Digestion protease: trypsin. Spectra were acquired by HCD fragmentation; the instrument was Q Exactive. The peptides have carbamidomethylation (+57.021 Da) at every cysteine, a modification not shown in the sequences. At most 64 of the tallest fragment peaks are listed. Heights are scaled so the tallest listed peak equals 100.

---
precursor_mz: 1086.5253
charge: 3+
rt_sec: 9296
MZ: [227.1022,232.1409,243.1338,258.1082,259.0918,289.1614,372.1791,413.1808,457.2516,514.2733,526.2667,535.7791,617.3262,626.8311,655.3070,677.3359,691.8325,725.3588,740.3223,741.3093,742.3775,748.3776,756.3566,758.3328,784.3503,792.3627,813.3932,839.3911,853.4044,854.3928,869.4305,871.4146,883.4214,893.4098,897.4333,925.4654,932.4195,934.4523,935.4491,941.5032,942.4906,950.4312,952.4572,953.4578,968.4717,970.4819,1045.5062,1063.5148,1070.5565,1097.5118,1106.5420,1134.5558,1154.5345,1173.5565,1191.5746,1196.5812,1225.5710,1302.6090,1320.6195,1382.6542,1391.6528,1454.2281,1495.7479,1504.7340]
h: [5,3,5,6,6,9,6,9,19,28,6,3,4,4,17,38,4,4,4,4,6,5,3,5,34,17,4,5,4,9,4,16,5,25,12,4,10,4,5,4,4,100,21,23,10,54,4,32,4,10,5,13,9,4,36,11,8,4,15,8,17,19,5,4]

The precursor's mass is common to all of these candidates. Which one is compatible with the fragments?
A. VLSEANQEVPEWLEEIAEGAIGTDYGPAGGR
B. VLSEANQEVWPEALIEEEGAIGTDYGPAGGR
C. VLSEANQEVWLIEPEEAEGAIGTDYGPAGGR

Option A, VLSEANQEVPEWLEEIAEGAIGTDYGPAGGR. How many b and y ions match? 20 for A, 16 for B and 16 for C.

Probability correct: 0.99
Identified fragments:
* 227.1022 = internal PE
* 232.1409 = y(2)
* 243.1338 = internal LE
* 258.1082 = internal QE
* 259.0918 = internal EE
* 289.1614 = y(3)
* 372.1791 = internal LEE
* 413.1808 = internal PEW
* 457.2516 = y(5)
* 514.2733 = y(6)
* 526.2667 = internal PEWL
* 655.3070 = internal PEWLE
* 677.3359 = y(7)
* 742.3775 = b(7)
* 784.3503 = internal PEWLEE
* 792.3627 = y(8)
* 853.4044 = b(8)-H2O
* 854.3928 = b(8)-NH3
* 871.4146 = b(8)
* 893.4098 = y(9)
* 932.4195 = y(10)-H2O
* 942.4906 = a(9)
* 950.4312 = y(10)
* 953.4578 = b(9)-NH3
* 970.4819 = b(9)
* 1045.5062 = y(11)-H2O
* 1063.5148 = y(11)
* 1134.5558 = y(12)
* 1173.5565 = y(13)-H2O
* 1191.5746 = y(13)
* 1196.5812 = b(11)
* 1302.6090 = y(14)-H2O
* 1320.6195 = y(14)
* 1382.6542 = b(12)
* 1391.6528 = y(15)
* 1495.7479 = b(13)
* 1504.7340 = y(16)